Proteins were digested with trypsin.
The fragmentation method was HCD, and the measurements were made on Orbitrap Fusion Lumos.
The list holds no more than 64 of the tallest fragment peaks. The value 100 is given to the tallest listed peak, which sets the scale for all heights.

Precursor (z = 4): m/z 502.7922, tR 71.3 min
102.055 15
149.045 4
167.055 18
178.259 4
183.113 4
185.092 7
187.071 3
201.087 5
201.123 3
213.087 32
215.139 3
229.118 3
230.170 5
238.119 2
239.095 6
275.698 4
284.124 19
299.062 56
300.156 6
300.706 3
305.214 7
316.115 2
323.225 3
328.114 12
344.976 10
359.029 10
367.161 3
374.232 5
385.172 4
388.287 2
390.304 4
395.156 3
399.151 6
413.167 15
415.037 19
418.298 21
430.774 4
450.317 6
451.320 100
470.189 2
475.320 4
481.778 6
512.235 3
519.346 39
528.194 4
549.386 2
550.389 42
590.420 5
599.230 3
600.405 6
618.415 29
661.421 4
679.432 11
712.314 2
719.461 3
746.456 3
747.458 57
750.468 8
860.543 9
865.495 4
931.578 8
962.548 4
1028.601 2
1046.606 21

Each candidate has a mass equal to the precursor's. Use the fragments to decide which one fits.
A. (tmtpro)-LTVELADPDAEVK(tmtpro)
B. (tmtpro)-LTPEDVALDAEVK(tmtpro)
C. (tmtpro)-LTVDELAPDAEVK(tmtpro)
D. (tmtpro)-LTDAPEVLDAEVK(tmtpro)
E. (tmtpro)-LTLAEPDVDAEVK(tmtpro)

Select A ((tmtpro)-LTVELADPDAEVK(tmtpro)). Number of matched b and y ions: 15 for A, 8 for B, 12 for C, 8 for D and 8 for E.

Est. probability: 99%
Peak identities: 102.055 is imm. E, 183.113 is internal TV-H2O, 185.092 is internal DP-CO, 187.071 is internal AD, 201.087 is internal AE, 201.123 is internal TV, 213.087 is internal DP, 229.118 is internal VE, 275.698 is y2^2+, 284.124 is internal ADP, 300.156 is internal LAD, 305.214 is cleaved tag, 316.115 is internal DAE, 328.114 is internal DPD, 390.304 is a1, 399.151 is internal ADPD, 413.167 is internal PDAE, 418.298 is b1, 451.320 is y1, 481.778 is y6^2+, 512.235 is internal PDAEV, 519.346 is b2, 550.389 is y2, 590.420 is a3, 600.405 is b3-H2O, 618.415 is b3, 661.421 is y3-H2O, 679.432 is y3, 719.461 is a4, 747.458 is b4, 750.468 is y4, 860.543 is b5, 865.495 is y5, 931.578 is b6, 962.548 is y6, 1028.601 is b7-H2O, 1046.606 is b7